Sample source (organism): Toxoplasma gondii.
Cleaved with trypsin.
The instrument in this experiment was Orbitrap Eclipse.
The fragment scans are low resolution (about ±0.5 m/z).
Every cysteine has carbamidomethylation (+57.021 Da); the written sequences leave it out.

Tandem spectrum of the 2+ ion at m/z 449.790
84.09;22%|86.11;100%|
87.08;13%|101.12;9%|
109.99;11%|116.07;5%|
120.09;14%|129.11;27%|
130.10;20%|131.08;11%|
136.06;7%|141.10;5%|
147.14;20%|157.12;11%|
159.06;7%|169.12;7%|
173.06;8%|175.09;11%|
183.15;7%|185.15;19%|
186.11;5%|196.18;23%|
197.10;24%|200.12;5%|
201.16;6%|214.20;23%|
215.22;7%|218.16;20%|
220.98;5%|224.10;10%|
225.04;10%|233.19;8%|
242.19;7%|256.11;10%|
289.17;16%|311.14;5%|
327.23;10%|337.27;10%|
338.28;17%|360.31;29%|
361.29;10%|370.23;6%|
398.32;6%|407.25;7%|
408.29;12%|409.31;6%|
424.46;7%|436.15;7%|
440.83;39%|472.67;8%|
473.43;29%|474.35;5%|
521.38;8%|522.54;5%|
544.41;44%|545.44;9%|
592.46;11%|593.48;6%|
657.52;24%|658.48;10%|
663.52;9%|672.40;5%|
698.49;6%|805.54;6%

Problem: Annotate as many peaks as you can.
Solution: 147.14 y_1, 218.16 y_2, 289.17 y_3, 360.31 y_4, 473.43 y_5, 544.41 y_6, 657.52 y_7, 242.19 b_2, 129.11 y_1-18, 200.12 y_2-18, 201.16 y_2-17, 224.10 b_2-18, 337.27 b_3-18, 338.28 b_3-17, 408.29 b_4-18, 521.38 b_5-18, 592.46 b_6-18, 663.52 b_7-18, 101.12 a_1, 214.20 a_2, 327.23 a_3, 398.32 a_4, 440.83 precursor-18^2, 86.11 immonium L/I, 361.29 y_4 isotope, 474.35 y_5 isotope, 545.44 y_6 isotope, 658.48 y_7 isotope

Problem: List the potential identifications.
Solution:
1) QLLAIAAAK (prob. 0.99)

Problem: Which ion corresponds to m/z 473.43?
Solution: m/z 473.43 is assigned as y_5, that is, the last 5 residues (IAAAK), charge 1+.